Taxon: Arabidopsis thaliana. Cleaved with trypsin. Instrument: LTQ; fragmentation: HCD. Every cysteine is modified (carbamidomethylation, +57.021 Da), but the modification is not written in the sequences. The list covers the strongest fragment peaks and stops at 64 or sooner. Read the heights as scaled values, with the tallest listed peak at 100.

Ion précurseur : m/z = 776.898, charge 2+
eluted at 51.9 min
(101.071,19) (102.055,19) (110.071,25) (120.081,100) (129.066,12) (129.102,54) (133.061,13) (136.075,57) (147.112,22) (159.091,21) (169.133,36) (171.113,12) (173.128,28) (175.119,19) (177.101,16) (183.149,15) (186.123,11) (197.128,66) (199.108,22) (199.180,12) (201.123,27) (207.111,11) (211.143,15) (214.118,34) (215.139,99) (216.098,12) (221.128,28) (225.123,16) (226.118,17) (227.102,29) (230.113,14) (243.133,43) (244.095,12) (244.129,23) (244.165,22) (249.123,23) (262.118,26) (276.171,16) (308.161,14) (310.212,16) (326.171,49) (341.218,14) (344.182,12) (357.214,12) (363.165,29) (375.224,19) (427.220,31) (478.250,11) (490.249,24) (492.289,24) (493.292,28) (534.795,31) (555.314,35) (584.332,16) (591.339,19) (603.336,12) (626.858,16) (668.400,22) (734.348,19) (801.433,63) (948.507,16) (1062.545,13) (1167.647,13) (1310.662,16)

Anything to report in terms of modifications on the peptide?
No, none to report.

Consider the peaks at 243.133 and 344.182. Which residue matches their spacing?
The gap is 101.049, which matches threonine (T), residue mass 101.048.

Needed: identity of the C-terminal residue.
It is aspartate (D).

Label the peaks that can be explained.
102.06 is a1, 120.08 is imm F, 215.14 is a2, 225.12 is b2-18, 243.13 is b2, 326.17 is b3-18, 344.18 is b3, 357.21 is y3-18, 363.17 is internal TFN, 375.22 is y3, 427.22 is internal PTID, 490.25 is y4, 555.31 is internal PTIDK, 603.34 is y5, 668.40 is internal PTIDKL, 734.35 is b6-18, 801.43 is y7, 948.51 is y8, 1062.55 is y9, 1310.66 is y11

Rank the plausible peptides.
EITFNFPTIDKLD, 99%

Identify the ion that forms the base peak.
The m/z 120.081 peak is imm F, meaning the immonium ion of phenylalanine.

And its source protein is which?
Ribulose bisphosphate carboxylase large chain (rbcL, O03042), residues 464 to 476.

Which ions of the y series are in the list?
y3, y4, y5, y7, y8, y9 and y11.

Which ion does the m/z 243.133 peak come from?
m/z 243.133 is due to b2, that is, the first 2 residues (EI), charge 1+.